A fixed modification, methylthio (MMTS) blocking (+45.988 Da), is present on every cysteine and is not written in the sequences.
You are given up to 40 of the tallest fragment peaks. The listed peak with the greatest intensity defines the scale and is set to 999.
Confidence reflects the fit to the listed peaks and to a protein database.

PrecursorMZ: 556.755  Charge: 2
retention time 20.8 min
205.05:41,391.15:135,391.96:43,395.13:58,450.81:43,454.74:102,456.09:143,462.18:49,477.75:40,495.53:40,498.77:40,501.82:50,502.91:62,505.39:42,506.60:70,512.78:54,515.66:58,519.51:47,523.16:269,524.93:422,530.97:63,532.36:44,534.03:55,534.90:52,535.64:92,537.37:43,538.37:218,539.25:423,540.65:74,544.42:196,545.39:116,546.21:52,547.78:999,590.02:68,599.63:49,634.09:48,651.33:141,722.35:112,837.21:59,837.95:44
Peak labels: 395.13 y3 +M(+15.99)TK, 523.16 y5 +GA, 651.33 y6 +Q, 722.35 y7 +A, 454.74 y9 2+ +AD, 205.05 b2 +FG, 391.15 b4 +AD, 462.18 b5 +A, 590.02 b6 +Q, 547.78 precursor-H2O 2+, 391.96 b4 M+1
Candidate: FGADAQGAM(+15.99)TK (confidence 0.99)
PTMs: oxidation on M9 | Monoisotopic mass: 1111.4968 Da | Bonds covered: 5 of 10 | Protein match: Myoglobin (MB, P68082) | Taxon: Equus caballus | Measured neutral mass: 1111.495 Da | Peptide ends: one end was not made by the enzyme | Stretches of unproven order: F1-G2, A3-D4, G7-A8, M9-K11

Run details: Species in the dataset: Caenorhabditis elegans and Homo sapiens. The proteins underwent trypsin digestion. Fragment ions were generated by CID. Fragment m/z values are accurate only to about 0.5.